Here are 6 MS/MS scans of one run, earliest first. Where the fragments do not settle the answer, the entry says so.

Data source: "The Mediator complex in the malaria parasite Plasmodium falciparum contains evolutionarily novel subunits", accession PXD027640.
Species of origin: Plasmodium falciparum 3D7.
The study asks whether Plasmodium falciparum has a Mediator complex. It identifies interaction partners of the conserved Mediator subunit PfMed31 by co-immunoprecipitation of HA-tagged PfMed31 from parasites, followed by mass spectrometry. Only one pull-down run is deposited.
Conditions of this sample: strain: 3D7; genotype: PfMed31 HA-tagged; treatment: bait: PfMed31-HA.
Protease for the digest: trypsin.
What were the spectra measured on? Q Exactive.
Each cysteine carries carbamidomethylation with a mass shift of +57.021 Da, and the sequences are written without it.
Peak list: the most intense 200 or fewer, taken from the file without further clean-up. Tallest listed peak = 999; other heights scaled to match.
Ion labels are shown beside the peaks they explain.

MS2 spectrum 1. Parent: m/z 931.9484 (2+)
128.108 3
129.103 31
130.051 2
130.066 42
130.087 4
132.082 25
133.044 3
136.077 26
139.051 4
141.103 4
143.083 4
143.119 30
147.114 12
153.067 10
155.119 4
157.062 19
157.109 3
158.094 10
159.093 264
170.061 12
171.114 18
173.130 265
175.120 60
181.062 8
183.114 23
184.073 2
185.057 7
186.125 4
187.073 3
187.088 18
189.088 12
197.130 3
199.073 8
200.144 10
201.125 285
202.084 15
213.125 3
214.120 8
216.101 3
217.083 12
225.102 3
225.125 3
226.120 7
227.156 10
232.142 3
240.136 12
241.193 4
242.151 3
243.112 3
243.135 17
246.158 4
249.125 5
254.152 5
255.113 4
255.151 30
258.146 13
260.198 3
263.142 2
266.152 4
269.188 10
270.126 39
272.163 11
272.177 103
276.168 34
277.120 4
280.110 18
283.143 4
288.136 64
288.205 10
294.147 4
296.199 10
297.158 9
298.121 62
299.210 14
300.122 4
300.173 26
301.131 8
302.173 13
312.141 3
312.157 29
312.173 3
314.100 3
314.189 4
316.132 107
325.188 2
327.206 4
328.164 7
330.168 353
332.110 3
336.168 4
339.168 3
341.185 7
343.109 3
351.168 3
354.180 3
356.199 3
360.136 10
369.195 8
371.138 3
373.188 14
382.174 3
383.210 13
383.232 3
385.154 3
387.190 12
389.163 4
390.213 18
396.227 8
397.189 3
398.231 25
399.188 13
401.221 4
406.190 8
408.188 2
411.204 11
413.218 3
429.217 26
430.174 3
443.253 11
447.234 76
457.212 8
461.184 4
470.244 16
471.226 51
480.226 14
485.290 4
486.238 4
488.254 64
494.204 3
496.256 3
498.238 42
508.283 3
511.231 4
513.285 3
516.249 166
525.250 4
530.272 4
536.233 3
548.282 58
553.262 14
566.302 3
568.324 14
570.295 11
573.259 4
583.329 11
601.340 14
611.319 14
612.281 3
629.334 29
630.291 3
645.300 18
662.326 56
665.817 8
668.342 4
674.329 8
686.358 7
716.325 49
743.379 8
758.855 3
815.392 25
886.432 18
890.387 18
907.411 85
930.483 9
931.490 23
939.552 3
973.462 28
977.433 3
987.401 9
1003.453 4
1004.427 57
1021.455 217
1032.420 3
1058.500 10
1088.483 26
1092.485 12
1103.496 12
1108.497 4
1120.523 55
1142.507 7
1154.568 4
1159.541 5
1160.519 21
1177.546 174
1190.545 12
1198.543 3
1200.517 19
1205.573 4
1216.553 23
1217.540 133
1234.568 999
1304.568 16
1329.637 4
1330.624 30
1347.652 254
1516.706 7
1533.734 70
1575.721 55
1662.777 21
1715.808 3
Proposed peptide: none found

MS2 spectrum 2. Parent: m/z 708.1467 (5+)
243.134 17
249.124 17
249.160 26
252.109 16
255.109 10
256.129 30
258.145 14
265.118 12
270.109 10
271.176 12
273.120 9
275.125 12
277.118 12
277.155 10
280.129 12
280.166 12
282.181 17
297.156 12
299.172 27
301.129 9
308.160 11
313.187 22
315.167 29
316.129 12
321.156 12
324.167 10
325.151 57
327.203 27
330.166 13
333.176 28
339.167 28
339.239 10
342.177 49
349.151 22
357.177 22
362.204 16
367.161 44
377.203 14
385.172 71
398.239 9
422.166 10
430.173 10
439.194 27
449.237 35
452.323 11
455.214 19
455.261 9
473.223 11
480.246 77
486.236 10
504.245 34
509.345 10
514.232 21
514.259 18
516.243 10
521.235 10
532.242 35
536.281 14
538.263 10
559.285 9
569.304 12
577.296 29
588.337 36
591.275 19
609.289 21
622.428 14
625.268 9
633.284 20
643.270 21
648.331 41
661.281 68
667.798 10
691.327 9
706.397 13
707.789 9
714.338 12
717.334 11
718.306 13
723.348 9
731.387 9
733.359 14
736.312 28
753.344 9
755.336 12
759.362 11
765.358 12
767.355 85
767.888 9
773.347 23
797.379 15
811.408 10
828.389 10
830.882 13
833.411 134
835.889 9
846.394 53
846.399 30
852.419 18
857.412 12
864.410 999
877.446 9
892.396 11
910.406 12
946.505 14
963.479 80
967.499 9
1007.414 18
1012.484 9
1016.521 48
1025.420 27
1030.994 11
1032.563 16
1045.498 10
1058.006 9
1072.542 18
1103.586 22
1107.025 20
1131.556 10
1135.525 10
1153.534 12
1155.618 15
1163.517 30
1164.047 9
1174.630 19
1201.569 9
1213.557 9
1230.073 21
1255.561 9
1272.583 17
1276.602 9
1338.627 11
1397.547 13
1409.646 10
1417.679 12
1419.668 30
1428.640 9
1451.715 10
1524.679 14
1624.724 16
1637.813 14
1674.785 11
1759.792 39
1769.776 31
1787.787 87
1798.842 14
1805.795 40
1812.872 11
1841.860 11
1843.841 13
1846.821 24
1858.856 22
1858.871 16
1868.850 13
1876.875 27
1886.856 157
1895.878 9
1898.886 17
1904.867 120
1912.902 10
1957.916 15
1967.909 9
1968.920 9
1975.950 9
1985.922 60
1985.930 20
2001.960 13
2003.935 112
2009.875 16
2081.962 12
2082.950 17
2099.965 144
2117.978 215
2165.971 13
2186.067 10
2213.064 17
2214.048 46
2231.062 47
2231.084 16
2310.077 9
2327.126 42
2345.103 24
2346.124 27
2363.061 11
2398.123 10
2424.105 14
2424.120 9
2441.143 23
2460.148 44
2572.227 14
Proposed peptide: unassigned

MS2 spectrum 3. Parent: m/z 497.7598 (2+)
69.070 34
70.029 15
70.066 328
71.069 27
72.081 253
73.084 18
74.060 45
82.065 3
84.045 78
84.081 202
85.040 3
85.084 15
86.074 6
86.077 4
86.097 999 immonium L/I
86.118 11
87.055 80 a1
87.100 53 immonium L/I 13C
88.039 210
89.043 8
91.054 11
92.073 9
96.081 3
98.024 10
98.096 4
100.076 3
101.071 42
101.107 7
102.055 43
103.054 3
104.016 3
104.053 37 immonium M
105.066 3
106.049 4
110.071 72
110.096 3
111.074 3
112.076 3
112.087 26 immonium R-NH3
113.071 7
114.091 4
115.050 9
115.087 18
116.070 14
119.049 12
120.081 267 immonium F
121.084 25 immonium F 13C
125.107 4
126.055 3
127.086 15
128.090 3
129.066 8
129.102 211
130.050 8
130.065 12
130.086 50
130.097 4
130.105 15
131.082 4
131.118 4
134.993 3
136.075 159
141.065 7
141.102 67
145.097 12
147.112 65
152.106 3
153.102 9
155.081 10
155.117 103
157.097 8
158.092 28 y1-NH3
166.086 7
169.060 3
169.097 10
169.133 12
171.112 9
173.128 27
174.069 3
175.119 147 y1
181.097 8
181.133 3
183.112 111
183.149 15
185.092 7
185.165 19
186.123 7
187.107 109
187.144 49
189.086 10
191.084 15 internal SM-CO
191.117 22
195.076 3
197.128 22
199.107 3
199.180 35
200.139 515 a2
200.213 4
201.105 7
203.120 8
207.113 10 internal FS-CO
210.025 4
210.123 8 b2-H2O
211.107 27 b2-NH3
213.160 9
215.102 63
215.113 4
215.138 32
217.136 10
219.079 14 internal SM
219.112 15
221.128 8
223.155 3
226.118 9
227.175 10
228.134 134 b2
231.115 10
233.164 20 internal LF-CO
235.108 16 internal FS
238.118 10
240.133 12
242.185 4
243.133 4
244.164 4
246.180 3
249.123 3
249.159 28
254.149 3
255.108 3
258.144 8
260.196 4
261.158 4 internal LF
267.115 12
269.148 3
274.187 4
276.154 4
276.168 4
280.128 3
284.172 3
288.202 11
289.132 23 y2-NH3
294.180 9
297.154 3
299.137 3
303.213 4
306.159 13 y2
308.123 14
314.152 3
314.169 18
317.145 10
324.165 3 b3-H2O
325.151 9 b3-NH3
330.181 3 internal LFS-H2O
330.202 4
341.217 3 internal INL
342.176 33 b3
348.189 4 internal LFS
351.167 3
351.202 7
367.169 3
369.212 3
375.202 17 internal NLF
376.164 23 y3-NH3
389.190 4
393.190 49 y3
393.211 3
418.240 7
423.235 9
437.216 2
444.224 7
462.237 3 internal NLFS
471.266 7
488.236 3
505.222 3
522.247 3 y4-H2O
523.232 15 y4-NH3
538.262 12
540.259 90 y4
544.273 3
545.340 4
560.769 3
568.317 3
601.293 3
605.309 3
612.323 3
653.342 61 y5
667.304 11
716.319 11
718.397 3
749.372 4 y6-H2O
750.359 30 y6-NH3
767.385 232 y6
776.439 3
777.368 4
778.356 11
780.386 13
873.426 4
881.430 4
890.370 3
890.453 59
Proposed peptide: NINLFSMR (95%)

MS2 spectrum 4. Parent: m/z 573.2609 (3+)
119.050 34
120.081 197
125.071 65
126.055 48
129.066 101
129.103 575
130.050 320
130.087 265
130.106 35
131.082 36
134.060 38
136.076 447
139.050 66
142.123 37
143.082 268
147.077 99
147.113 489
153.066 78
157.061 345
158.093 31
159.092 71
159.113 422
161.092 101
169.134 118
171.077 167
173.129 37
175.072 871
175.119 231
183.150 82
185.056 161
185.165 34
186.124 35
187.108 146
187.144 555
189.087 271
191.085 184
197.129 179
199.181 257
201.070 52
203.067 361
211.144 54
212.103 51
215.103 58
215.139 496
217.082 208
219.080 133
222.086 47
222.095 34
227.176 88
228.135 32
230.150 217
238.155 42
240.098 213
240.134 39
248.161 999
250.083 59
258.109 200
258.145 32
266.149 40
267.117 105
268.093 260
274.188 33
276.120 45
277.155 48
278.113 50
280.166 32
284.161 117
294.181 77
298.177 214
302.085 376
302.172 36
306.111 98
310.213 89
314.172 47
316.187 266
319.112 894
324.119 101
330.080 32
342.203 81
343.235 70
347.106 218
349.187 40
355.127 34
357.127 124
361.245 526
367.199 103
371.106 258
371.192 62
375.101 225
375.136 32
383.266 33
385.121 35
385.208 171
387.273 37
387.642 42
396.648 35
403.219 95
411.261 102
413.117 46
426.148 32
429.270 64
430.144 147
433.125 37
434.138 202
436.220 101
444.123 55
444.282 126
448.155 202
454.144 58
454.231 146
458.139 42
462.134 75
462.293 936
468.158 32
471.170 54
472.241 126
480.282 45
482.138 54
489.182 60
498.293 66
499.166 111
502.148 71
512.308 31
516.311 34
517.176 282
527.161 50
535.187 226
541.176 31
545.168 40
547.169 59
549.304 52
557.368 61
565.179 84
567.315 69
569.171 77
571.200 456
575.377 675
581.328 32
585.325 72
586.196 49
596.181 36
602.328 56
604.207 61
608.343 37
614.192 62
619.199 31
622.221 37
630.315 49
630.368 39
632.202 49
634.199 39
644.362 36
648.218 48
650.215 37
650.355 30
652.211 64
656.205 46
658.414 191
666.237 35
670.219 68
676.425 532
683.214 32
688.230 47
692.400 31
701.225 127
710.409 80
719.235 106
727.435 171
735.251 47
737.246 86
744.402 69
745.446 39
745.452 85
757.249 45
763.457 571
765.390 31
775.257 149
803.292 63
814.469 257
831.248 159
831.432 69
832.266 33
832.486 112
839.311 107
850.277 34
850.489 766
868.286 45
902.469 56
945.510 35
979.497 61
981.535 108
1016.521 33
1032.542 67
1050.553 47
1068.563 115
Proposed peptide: unknown

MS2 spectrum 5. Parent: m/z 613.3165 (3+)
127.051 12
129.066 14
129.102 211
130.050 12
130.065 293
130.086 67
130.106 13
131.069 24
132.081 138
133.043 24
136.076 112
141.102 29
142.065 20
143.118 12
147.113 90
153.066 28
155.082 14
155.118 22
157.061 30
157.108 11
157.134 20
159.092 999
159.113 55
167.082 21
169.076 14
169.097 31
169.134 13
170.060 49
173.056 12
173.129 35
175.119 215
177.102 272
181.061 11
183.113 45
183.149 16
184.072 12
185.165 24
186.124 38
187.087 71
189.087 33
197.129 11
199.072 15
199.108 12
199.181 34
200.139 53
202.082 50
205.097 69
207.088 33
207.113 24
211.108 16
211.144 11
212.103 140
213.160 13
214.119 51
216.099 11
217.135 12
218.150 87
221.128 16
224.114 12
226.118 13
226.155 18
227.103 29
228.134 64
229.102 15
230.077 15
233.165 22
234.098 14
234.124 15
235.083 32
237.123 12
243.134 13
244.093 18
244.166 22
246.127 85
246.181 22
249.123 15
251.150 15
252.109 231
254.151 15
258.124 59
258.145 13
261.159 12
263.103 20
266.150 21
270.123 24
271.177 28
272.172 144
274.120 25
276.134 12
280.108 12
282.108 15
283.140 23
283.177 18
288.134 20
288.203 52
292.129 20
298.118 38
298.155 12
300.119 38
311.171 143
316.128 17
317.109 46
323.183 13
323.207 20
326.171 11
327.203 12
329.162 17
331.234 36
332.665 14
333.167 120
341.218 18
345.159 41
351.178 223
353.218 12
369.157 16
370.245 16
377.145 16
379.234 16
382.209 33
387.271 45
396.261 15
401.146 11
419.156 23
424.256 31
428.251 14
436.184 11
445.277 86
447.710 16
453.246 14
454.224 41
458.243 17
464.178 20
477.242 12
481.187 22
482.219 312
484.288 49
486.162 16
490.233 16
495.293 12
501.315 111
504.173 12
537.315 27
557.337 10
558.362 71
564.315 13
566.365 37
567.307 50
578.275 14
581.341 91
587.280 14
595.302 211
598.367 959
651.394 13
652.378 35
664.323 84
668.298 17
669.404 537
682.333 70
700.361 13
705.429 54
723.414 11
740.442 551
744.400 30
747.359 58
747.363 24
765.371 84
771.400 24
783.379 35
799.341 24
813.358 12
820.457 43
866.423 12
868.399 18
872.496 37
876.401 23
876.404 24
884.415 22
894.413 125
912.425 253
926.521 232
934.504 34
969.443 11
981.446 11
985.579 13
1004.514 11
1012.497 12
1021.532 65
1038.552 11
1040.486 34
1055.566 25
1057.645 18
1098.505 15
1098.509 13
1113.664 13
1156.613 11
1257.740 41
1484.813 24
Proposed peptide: unknown

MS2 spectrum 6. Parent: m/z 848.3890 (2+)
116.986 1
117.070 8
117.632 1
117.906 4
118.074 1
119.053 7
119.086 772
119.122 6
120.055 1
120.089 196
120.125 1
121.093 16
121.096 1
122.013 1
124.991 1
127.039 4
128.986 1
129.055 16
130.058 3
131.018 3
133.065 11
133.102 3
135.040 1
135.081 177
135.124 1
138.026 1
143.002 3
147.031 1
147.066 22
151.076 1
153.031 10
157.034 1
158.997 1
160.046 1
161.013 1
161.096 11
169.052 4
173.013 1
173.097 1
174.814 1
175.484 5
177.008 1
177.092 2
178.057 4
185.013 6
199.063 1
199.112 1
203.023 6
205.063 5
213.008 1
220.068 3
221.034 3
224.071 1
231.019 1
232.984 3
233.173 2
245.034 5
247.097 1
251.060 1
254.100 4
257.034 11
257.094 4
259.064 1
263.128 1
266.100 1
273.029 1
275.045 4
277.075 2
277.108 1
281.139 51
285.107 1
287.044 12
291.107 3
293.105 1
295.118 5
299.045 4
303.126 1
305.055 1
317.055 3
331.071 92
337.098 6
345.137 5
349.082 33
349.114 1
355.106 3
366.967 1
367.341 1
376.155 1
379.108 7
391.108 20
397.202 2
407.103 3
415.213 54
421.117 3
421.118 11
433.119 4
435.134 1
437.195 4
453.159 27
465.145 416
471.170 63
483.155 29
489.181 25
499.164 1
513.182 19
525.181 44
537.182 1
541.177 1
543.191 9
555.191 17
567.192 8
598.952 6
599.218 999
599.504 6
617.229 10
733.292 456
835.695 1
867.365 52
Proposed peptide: not identified